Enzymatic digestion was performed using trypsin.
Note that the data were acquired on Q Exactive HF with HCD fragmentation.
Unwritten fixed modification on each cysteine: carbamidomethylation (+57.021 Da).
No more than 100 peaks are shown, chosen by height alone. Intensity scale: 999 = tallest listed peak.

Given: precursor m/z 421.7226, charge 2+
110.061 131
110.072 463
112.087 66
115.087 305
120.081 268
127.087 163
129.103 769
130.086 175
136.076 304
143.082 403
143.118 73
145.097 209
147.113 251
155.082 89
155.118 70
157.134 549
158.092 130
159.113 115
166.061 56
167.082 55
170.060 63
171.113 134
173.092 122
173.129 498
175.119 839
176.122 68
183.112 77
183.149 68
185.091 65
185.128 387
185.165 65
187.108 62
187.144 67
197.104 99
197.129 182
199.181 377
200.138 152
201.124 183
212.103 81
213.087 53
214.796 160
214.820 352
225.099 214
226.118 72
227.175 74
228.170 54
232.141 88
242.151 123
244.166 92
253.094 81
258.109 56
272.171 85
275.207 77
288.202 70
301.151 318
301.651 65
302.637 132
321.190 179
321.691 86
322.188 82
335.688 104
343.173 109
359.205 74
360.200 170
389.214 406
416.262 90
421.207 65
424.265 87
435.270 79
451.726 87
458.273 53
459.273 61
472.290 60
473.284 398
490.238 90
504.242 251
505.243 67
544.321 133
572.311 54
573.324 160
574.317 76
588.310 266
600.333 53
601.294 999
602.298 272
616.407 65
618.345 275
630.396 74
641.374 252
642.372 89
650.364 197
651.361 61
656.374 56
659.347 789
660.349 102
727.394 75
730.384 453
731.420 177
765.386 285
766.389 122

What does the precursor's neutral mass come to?
The m/z less the proton mass (1.00728), all multiplied by 2, is 841.431 Da.

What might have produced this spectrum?
AAVPDVDR, 95%

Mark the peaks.
112.087  R-NH3 immonium
115.087  a2
143.082  b2
158.092  y1-NH3
175.119  y1
176.122  y1 M+1
242.151  b3
301.151  y5(2+)
301.651  y5(2+) M+1
321.190  b4-H2O
389.214  y3
504.242  y4
505.243  y4 M+1
601.294  y5
602.298  y5 M+1

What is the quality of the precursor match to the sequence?
Theory gives m/z 421.7220; the error is then +1.5 ppm.